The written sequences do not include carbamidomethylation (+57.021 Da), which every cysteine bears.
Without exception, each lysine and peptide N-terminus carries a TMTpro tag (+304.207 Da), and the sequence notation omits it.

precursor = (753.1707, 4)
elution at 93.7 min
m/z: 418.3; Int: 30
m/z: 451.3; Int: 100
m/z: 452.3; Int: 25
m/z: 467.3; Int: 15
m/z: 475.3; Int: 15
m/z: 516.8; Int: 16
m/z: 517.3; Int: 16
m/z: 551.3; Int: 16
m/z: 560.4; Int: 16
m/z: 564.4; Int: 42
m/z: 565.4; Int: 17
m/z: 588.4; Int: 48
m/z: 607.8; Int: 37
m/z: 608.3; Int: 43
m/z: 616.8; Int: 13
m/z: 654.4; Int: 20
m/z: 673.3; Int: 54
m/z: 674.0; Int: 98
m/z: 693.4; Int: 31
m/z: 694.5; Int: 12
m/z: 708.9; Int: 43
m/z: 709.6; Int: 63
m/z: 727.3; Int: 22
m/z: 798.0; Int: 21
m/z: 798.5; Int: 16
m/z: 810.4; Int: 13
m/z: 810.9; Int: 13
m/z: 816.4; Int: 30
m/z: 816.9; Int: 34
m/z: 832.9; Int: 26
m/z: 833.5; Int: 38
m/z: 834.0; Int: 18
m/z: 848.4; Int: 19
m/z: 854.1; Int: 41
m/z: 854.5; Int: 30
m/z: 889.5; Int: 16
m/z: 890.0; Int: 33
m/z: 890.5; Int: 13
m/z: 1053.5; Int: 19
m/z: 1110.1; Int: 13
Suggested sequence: SAENGAVVSLIADDNTSGVIVELK
Match probability: 0.90
PTMs: only the fixed ones | Formula: C118[13C]14H223N29[15N]4O45 | Intensity explained: 33% | From protein: Elongation factor Ts (tsf, A0A291QGI1) | Position in protein: 56-79 | Protein's organism: Streptomyces formicae | Stretches of unproven order: S1-L10, D13-V19
Fragment matches:
m/z: 418.3; Int: 30 (?)
m/z: 451.3; Int: 100 (y1)
m/z: 452.3; Int: 25 (y1 iso1)
m/z: 467.3; Int: 15 (?)
m/z: 475.3; Int: 15 (?)
m/z: 516.8; Int: 16 (?)
m/z: 517.3; Int: 16 (?)
m/z: 551.3; Int: 16 (?)
m/z: 560.4; Int: 16 (?)
m/z: 564.4; Int: 42 (y2)
m/z: 565.4; Int: 17 (y2 iso1)
m/z: 588.4; Int: 48 (?)
m/z: 607.8; Int: 37 (?)
m/z: 608.3; Int: 43 (?)
m/z: 616.8; Int: 13 (?)
m/z: 654.4; Int: 20 (?)
m/z: 673.3; Int: 54 (?)
m/z: 674.0; Int: 98 (?)
m/z: 693.4; Int: 31 (y3)
m/z: 694.5; Int: 12 (y3 iso1)
m/z: 708.9; Int: 43 (b12^2)
m/z: 709.6; Int: 63 (?)
m/z: 727.3; Int: 22 (?)
m/z: 798.0; Int: 21 (?)
m/z: 798.5; Int: 16 (?)
m/z: 810.4; Int: 13 (?)
m/z: 810.9; Int: 13 (?)
m/z: 816.4; Int: 30 (b6-H2O)
m/z: 816.9; Int: 34 (?)
m/z: 832.9; Int: 26 (y13^2)
m/z: 833.5; Int: 38 (?)
m/z: 834.0; Int: 18 (?)
m/z: 848.4; Int: 19 (?)
m/z: 854.1; Int: 41 (?)
m/z: 854.5; Int: 30 (?)
m/z: 889.5; Int: 16 (?)
m/z: 890.0; Int: 33 (y14^2)
m/z: 890.5; Int: 13 (?)
m/z: 1053.5; Int: 19 (b19^2)
m/z: 1110.1; Int: 13 (b20^2)

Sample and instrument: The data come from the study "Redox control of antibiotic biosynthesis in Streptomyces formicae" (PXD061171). Derived from Streptomyces formicae. Recorded for this sample: material: whole-cell biomass; medium: SFM agar; time: 5 days growth. Proteins were proteolysed with trypsin. Instrument and fragmentation method: Orbitrap Eclipse, CID. The fragment scans are low resolution (about ±0.5 m/z).